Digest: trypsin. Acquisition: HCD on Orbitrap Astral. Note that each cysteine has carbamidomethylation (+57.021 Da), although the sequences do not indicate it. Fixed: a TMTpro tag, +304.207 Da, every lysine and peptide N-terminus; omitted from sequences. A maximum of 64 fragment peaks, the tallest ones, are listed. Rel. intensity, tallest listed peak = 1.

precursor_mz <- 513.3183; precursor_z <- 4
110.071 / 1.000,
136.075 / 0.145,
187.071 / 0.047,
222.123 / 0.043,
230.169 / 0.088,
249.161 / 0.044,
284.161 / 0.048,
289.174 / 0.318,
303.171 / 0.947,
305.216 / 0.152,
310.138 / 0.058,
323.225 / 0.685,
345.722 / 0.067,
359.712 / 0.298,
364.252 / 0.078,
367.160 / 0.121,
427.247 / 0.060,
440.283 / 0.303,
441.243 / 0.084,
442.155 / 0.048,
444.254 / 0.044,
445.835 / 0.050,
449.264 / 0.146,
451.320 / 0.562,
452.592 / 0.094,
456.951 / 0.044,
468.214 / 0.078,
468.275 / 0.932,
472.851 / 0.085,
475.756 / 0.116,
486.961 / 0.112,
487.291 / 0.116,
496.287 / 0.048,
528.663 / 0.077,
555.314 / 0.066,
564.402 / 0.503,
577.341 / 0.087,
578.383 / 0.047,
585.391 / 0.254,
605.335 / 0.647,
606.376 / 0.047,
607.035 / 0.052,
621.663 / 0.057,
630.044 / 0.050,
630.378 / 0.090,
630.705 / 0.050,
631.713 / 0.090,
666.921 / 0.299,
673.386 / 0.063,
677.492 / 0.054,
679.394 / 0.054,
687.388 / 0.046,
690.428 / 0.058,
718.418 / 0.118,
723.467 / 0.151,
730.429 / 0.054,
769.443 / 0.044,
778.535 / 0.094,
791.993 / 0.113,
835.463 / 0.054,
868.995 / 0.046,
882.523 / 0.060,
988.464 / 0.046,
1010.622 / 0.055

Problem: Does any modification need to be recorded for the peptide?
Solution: Nope.

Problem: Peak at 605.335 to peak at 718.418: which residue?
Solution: The spacing comes out at 113.083. That corresponds to leucine or isoleucine (L/I), residue mass 113.084.

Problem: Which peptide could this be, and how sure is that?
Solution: YHLTPVRMAIIK, firm

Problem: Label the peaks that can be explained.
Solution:
- imm. H, 110.071
- imm. Y, 136.075
- b(2)++, 303.171
- whole tag, 305.216
- b(3)++, 359.712
- y(5)++, 440.283
- y(1), 451.320
- b(1), 468.275
- b(10)+++, 496.287
- y(2), 564.402
- a(2), 577.341
- b(2), 605.335
- y(9)++, 666.921
- y(3), 677.492
- b(9)++, 687.388
- a(3), 690.428
- b(3), 718.418
- y(10)++, 723.467
- y(11)++, 791.993

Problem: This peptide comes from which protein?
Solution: LINE-1 retrotransposable element ORF2 protein (O00370), residues 1112 to 1123.

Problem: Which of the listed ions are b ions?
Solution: b1, b2, b3, b9 and b10.